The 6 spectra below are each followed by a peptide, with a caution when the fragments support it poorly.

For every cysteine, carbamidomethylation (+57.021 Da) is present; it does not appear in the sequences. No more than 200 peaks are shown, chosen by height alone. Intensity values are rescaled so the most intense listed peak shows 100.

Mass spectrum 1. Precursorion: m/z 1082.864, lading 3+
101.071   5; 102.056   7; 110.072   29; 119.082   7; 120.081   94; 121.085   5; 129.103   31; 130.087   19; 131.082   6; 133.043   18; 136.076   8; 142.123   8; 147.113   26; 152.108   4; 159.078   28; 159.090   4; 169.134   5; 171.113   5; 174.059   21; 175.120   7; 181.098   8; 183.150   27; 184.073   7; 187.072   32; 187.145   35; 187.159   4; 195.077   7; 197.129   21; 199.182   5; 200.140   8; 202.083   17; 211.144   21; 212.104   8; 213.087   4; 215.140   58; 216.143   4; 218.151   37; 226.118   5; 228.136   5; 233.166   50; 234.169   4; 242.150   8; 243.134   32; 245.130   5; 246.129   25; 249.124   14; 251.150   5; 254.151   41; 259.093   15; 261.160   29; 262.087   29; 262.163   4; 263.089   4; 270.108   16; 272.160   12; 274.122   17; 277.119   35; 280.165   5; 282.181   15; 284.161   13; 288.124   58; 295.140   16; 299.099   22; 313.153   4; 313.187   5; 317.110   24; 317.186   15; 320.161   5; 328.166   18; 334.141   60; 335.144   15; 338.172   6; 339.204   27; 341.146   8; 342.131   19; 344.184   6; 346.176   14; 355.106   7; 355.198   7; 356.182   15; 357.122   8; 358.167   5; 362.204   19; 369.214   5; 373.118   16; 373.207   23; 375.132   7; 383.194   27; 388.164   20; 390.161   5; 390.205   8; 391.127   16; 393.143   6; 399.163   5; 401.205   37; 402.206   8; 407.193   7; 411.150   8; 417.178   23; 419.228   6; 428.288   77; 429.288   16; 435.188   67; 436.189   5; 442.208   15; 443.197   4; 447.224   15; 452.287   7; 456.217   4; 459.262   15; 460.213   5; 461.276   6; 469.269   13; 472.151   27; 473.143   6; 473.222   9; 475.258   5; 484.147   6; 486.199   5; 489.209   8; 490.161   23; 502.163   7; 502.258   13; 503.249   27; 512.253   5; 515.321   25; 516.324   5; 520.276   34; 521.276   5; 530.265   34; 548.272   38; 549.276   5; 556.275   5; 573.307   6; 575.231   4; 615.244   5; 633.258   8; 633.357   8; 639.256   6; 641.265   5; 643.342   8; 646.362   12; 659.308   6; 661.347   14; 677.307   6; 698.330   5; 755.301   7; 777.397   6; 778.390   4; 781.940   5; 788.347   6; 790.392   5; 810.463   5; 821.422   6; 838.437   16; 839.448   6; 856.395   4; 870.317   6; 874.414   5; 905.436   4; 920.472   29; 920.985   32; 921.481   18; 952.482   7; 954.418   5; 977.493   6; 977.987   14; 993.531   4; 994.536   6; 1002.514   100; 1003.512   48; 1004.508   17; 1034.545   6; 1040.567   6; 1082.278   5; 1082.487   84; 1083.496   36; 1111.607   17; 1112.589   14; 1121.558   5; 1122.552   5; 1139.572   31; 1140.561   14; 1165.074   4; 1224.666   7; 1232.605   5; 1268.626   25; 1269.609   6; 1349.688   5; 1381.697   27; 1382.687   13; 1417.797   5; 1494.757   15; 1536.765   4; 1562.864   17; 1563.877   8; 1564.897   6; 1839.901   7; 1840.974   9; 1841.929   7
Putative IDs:
- LTGEFIEETCINPTFILEHPQMMSPLAK 0.99
Matched intensity: 47% | Protein: lysine--tRNA ligase (NCU04020, Q1K609) | Location: 463-490
Peaks accounted for: 147.113: y1; 218.151: y2; 428.288: y4; 515.321: y5; 646.362: y6; 777.397: y7; 1002.514: y9; 1139.572: y10; 1268.626: y11; 1381.697: y12; 821.422: y14^2; 920.472: y16^2; 977.493: y17^2; 215.140: b2; 272.160: b3; 401.205: b4; 548.272: b5; 790.392: b7; 129.103: y1-H2O; 130.087: y1-NH3; 200.140: y2-H2O; 1121.558: y10-H2O; 197.129: b2-H2O; 254.151: b3-H2O; 383.194: b4-H2O; 530.265: b5-H2O; 643.342: b6-H2O; 187.145: a2; 373.207: a4; 520.276: a5; 282.181: internal PLA; 295.140: internal NPT-H2O; 313.153: internal NPT; 328.166: internal PTF-H2O; 334.141: internal GEF; 346.176: internal PTF; 369.214: internal SPLA; 373.118: internal ETC-H2O; 388.164: internal CIN; 390.205: internal EFI; 391.127: internal ETC; 435.188: internal TGEF; 447.224: internal GEFI; 459.262: internal PTFI; 473.222: internal IEET; 575.231: internal PQMMS; 101.071: Q immonium; 102.056: E immonium; 110.072: H immonium; 120.081: F immonium; 133.043: C(cam) immonium; 121.085: F immonium 13C; 216.143: b2 13C; 335.144: internal GEF 13C; 402.206: b4 13C; 429.288: y4 13C; 436.189: internal TGEF 13C; 516.324: y5 13C; 521.276: a5 13C; 549.276: b5 13C; 1003.512: y9 13C; 1004.508: y9 13C2; 1122.552: y10-H2O 13C

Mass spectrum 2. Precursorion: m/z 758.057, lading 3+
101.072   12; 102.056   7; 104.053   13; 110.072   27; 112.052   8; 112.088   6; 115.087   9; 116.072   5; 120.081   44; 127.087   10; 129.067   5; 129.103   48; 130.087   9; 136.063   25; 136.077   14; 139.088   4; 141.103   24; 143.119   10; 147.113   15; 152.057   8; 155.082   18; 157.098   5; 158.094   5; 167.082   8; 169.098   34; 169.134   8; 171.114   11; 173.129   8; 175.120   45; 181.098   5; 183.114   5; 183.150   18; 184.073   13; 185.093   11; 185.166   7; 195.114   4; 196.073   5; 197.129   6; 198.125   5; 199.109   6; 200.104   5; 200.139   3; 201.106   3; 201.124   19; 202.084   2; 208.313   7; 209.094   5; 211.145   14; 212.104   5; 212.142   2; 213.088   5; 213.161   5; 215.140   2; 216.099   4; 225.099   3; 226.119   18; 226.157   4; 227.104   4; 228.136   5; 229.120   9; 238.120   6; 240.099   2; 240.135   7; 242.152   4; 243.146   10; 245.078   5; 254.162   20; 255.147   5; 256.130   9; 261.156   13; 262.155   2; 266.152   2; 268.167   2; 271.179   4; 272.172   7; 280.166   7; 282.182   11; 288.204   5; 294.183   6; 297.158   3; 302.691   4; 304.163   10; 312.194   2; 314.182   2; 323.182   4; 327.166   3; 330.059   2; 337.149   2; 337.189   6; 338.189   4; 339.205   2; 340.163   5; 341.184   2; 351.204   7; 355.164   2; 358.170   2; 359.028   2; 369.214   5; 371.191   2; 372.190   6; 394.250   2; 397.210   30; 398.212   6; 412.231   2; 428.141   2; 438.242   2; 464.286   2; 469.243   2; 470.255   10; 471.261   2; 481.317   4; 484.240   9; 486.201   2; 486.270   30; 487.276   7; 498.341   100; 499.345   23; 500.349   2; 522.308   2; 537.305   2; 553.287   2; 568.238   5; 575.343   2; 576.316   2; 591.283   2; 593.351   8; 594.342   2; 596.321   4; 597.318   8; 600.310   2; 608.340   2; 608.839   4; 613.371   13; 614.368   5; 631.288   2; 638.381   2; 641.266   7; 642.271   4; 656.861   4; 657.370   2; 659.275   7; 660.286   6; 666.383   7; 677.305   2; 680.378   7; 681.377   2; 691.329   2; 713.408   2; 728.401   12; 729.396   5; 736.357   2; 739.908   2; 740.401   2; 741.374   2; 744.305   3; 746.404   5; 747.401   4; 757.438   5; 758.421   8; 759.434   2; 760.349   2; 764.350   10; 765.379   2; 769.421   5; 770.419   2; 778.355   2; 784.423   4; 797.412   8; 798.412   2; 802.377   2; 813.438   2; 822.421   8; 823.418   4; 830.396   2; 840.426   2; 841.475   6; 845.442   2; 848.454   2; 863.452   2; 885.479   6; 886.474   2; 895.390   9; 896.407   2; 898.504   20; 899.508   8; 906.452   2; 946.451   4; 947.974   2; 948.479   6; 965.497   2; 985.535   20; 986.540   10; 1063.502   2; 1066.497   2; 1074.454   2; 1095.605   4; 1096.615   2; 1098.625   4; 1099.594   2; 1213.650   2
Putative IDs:
- NKS[+79.9663]PLASPALDLSGLDDPLIR 0.60
- NKSPLAS[+79.9663]PALDLSGLDDPLIR 0.40
Protein: LIM zinc-binding domain-containing protein (NCU06668, Q1K6Y8) | Location: 542-562
Peaks accounted for, taking the likeliest candidate: 175.120: y1; 288.204: y2; 498.341: y4; 613.371: y5; 728.401: y6; 841.475: y7; 898.504: y8; 985.535: y9; 1098.625: y10; 1213.650: y11; 243.146: b2; 691.329: b6; 778.355: b7; 946.451: b9; 158.094: y1-NH3; 271.179: y2-NH3; 481.317: y4-NH3; 226.119: b2-NH3; 522.308: b5-H3PO4; 593.351: b6-H3PO4; 680.378: b7-H3PO4; 760.349: b7-H2O; 238.120: internal ASP-H2O; 256.130: internal ASP; 282.182: internal PLA; 327.166: internal ASPA; 369.214: internal PLAS; 397.210: internal PALD; 537.305: internal PLASPA; 112.088: R-NH3 immonium; 398.212: internal PALD 13C; 499.345: y4 13C; 500.349: y4 13C2; 681.377: b7-H3PO4 13C; 899.508: y8 13C; 986.540: y9 13C

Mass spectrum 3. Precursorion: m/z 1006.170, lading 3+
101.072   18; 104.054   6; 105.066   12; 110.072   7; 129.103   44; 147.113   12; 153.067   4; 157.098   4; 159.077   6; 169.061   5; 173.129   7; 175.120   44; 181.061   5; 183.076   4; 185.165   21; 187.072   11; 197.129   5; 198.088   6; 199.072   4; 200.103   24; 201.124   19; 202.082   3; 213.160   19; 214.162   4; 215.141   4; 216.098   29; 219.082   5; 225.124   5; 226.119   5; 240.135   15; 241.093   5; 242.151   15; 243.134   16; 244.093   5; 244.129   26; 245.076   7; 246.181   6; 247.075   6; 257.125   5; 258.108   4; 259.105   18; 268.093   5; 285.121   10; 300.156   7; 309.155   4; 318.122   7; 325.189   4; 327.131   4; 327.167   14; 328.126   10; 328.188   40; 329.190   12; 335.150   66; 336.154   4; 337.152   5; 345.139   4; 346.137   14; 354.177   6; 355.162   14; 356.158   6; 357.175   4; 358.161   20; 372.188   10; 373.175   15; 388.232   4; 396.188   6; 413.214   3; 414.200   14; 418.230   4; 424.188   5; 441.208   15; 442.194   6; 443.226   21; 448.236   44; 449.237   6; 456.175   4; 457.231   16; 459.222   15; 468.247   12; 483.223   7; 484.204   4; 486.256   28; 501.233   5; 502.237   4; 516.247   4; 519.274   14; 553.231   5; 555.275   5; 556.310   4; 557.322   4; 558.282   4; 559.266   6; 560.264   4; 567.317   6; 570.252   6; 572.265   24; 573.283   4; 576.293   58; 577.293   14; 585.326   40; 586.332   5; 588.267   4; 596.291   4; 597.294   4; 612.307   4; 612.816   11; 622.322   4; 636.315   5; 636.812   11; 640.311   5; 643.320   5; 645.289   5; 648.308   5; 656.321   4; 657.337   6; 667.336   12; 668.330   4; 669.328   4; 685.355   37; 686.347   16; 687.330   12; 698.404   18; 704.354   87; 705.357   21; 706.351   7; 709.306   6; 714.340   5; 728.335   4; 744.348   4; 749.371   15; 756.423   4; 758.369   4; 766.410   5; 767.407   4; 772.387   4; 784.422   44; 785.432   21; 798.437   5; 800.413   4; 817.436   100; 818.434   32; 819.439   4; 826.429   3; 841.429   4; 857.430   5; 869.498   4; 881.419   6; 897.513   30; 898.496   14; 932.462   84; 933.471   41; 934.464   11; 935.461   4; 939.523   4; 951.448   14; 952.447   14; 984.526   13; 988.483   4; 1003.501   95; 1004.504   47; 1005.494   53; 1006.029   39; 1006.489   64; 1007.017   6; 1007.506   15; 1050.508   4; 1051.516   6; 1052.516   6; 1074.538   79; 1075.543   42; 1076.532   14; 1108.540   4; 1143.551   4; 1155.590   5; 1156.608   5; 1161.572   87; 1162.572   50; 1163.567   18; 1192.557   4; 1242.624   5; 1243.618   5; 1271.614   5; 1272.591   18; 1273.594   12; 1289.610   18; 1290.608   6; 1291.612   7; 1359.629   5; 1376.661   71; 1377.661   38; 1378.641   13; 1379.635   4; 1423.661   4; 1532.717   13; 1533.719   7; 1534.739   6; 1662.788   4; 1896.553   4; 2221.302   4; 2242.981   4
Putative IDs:
- AQKDELVLSGNSLEGVSQSAADIQQICR 0.99
Matched intensity: 67% | Protein: 60S ribosomal protein L9 (NCU02744, Q7SGA6) | Location: 141-168
Peaks accounted for: 175.120: y1; 335.150: y2; 448.236: y3; 576.293: y4; 704.354: y5; 817.436: y6; 932.462: y7; 1003.501: y8; 1074.538: y9; 1161.572: y10; 1376.661: y12; 988.483: y18^2; 200.103: b2; 443.226: b4; 572.265: b5; 685.355: b6; 784.422: b7; 897.513: b8; 1155.590: b11; 1242.624: b12; 318.122: y2-NH3; 558.282: y4-H2O; 559.266: y4-NH3; 687.330: y5-NH3; 800.413: y6-NH3; 1143.551: y10-H2O; 1271.614: y11-H2O; 1272.591: y11-NH3; 636.315: y11-H2O^2; 636.812: y11-NH3^2; 1359.629: y12-NH3; 758.369: y14-NH3^2; 1108.540: y21-NH3^2; 183.076: b2-NH3; 667.336: b6-H2O; 668.330: b6-NH3; 766.410: b7-H2O; 612.816: b12-H2O^2; 756.423: a7; 129.103: internal GV-CO; 157.098: internal GV; 159.077: internal SA; 169.061: internal EG-H2O; 173.129: internal LS-CO; 185.165: internal LV-CO; 187.072: internal EG; 198.088: internal SQ-H2O; 201.124: internal LS; 202.082: internal NS; 213.160: internal LV; 215.141: internal EL-CO; 216.098: internal SQ; 225.124: internal EL-H2O; 241.093: internal SGN-H2O; 242.151: internal IQ; 243.134: internal EL; 244.129: internal KD; 245.076: internal DE; 257.125: internal QQ; 258.108: internal AAD; 259.105: internal SGN; 300.156: internal LEG; 345.139: internal SAAD; 346.137: internal SGNS; 355.162: internal KDE-H2O; 357.175: internal DIQ; 358.161: internal DEL; 372.188: internal QKD; 373.175: internal KDE; 457.231: internal DELV; 486.256: internal KDEL; 501.233: internal QKDE; 101.072: Q immonium; 214.162: internal LV 13C; 336.154: y2 13C; 449.237: y3 13C; 560.264: y4-NH3 13C; 577.293: y4 13C; 705.357: y5 13C; 767.407: b7-H2O 13C; 785.432: b7 13C; 818.434: y6 13C; 819.439: y6 13C2; 933.471: y7 13C; 1004.504: y8 13C; 1075.543: y9 13C; 1162.572: y10 13C; 1163.567: y10 13C2; 1243.618: b12 13C; 1273.594: y11-NH3 13C; 1377.661: y12 13C

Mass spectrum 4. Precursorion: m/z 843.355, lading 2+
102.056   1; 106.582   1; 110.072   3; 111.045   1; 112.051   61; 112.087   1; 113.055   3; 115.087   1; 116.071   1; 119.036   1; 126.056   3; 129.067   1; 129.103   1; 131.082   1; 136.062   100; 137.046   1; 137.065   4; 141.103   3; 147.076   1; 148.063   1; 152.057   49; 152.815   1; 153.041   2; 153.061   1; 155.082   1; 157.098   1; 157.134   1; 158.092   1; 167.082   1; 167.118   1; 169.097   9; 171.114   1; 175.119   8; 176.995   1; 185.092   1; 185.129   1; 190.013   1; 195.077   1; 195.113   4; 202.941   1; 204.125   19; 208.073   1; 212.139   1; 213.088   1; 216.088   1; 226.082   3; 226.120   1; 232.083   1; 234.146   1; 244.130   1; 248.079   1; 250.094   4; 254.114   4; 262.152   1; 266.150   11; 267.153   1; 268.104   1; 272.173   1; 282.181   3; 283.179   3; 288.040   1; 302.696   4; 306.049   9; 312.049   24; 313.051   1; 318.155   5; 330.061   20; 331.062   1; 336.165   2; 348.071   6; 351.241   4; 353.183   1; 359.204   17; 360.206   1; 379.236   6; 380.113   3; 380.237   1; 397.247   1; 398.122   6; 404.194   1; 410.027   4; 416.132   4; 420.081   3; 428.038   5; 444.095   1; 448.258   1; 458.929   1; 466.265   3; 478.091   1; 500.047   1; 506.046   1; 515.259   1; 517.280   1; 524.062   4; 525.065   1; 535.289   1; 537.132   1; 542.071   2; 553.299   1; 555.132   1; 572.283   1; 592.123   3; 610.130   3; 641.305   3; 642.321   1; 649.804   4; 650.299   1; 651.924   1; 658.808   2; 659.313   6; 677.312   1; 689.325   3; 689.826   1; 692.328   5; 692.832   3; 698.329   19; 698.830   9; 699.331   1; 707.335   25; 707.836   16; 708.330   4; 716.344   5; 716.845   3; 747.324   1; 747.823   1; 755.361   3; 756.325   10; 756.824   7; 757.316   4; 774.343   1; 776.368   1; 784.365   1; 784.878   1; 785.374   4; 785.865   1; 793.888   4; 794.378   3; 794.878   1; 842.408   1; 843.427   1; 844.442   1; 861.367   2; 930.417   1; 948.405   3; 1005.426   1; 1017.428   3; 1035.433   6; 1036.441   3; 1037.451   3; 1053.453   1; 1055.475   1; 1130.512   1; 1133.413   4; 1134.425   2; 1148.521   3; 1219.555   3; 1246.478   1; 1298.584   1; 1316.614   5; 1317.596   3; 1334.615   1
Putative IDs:
- SSPPALSSSDSGSS[+79.9663]PSR 0.70
- SSPPALSSSDS[+79.9663]GSSPSR 0.15
- SSPPALSSSDSGS[+79.9663]SPSR 0.10
Protein: ATP-dependent (S)-NAD(P)H-hydrate dehydratase (NCU02513, Q7SHU9) | Location: 96-112
Peaks accounted for, taking the likeliest candidate: 175.119: y1; 262.152: y2; 359.204: y3; 1133.413: y11; 756.325: y15^2; 553.299: b6; 158.092: y1-NH3; 515.259: y5-H3PO4; 572.283: y6-H3PO4; 659.313: y7-H3PO4; 774.343: y8-H3PO4; 861.367: y9-H3PO4; 948.405: y10-H3PO4; 1035.433: y11-H3PO4; 1148.521: y12-H3PO4; 1219.555: y13-H3PO4; 1316.614: y14-H3PO4; 658.808: y14-H3PO4^2; 707.335: y15-H3PO4^2; 747.324: y15-H2O^2; 254.114: b3-H2O; 535.289: b6-H2O; 147.076: a2; 244.130: a3; 112.087: R-NH3 immonium; 360.206: y3 13C; 707.836: y15-H3PO4^2 13C; 747.823: y15-H2O^2 13C; 756.824: y15^2 13C; 1036.441: y11-H3PO4 13C; 1037.451: y11-H3PO4 13C2; 1134.425: y11 13C

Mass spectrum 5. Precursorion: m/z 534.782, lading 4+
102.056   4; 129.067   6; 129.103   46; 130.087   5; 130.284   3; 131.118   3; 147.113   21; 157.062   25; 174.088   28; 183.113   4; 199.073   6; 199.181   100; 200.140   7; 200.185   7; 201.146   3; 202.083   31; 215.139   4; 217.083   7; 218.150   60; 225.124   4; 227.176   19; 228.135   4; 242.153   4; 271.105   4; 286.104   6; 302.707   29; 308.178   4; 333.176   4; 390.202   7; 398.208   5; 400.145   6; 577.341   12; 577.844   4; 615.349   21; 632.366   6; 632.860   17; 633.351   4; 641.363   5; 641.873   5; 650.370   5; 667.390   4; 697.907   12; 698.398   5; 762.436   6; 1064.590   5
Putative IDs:
- LINSSEIQS[+79.9663]VLRTPKGDAK 0.50
- LINSSEIQSVLRT[+79.9663]PKGDAK 0.45
Protein: 60S ribosomal protein L4-A (NCU03757, Q1K7B7) | Location: 288-306
Peaks accounted for, taking the likeliest candidate: 147.113: y1; 218.150: y2; 333.176: y3; 390.202: y4; 615.349: y6; 308.178: y6^2; 227.176: b2; 129.103: y1-H2O; 130.087: y1-NH3; 200.140: y2-H2O; 577.341: y11-H3PO4^2; 641.363: y12-H3PO4^2; 697.907: y13-H3PO4^2; 762.436: y14-H3PO4^2; 199.181: a2; 174.088: internal NS-CO; 199.073: internal SE-H2O; 202.083: internal NS; 217.083: internal SE; 228.135: internal IN; 242.153: internal IQ; 102.056: E immonium; 200.185: a2 13C; 577.844: y11-H3PO4^2 13C

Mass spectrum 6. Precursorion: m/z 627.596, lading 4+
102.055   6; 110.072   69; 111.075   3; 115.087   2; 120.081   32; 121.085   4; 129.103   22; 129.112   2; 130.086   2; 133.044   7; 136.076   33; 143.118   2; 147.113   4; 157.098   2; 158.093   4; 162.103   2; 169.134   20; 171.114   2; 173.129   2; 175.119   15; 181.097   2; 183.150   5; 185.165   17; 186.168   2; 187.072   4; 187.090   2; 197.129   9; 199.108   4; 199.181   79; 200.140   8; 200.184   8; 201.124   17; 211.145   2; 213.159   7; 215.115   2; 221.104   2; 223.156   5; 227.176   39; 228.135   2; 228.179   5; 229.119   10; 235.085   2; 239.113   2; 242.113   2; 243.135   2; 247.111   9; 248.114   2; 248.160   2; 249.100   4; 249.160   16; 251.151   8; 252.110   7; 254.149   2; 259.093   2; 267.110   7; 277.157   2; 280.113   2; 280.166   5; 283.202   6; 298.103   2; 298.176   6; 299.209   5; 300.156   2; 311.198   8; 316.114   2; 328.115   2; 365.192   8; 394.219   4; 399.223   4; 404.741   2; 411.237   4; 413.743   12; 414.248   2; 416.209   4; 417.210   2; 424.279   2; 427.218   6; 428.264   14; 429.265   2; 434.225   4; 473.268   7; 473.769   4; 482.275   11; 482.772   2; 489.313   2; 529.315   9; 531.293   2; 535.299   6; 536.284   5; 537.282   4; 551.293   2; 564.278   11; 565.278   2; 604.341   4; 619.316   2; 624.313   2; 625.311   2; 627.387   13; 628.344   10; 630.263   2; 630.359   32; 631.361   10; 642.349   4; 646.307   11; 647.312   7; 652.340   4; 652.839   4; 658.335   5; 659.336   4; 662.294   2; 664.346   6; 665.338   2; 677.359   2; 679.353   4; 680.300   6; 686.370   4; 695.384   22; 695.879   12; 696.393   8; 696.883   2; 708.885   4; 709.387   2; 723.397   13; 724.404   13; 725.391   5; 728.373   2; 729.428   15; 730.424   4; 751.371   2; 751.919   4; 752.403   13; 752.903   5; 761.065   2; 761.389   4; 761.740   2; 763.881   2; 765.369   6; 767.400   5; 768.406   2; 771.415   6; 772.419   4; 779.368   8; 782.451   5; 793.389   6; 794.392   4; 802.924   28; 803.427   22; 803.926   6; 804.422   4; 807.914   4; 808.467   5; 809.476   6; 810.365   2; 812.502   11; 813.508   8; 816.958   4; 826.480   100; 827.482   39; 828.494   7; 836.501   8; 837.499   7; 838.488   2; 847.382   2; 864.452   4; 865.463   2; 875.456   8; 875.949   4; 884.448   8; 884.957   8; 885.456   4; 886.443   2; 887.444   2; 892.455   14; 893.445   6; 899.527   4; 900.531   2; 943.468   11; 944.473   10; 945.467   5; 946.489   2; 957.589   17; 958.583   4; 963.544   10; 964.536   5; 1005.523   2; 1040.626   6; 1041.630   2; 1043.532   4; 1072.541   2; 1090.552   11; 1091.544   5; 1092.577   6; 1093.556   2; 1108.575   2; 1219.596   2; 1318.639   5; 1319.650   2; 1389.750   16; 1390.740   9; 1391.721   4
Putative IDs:
- LLVEEGLNHLPTVEHPVTTPVGR 0.99
Matched intensity: 53% | Protein: uracil phosphoribosyltransferase (NCU01446, V5ILW3) | Location: 73-95
Peaks accounted for: 175.119: y1; 428.264: y4; 529.315: y5; 630.359: y6; 729.428: y7; 826.480: y8; 413.743: y8^2; 963.544: y9; 482.275: y9^2; 1092.577: y10; 1389.750: y13; 695.384: y13^2; 751.919: y14^2; 761.065: y21^3; 227.176: b2; 1005.523: b9; 158.093: y1-NH3; 215.115: y2-NH3; 411.237: y4-NH3; 808.467: y8-H2O; 404.741: y8-H2O^2; 473.268: y9-H2O^2; 686.370: y13-H2O^2; 551.293: b10-NH3^2; 199.181: a2; 129.103: internal VG-CO; 143.118: internal GL-CO; 157.098: internal VG; 169.134: internal PV-CO; 171.114: internal GL; 173.129: internal TV-CO; 181.097: internal PT-H2O; 183.150: internal LP-CO; 185.165: internal LV-CO; 187.072: internal EG; 197.129: internal PV; 199.108: internal PT; 200.140: internal LN-CO; 201.124: internal TV; 211.145: internal LP; 213.159: internal LV; 223.156: internal HL-CO; 228.135: internal LN; 229.119: internal VE; 239.113: internal EH-CO; 249.100: internal EH-H2O; 251.151: internal HL; 252.110: internal NH; 254.149: internal PVG; 259.093: internal EE; 267.110: internal EH; 280.166: internal PTV-H2O; 298.103: internal EEG-H2O; 298.176: internal PTV; 300.156: internal EGL; 316.114: internal EEG; 365.192: internal LNH; 399.223: internal PVTT; 427.218: internal PTVE; 564.278: internal PTVEH; 102.055: E immonium; 110.072: H immonium; 111.075: H immonium 13C; 186.168: internal LV-CO 13C; 200.184: a2 13C; 228.179: b2 13C; 414.248: y8^2 13C; 429.265: y4 13C; 473.769: y9-H2O^2 13C; 482.772: y9^2 13C; 565.278: internal PTVEH 13C; 631.361: y6 13C; 827.482: y8 13C

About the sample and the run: Sampled organism(s): Neurospora crassa. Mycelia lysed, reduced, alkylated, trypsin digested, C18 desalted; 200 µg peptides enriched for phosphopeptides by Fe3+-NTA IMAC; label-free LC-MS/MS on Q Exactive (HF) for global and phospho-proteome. The peptides come from proteins digested with trypsin.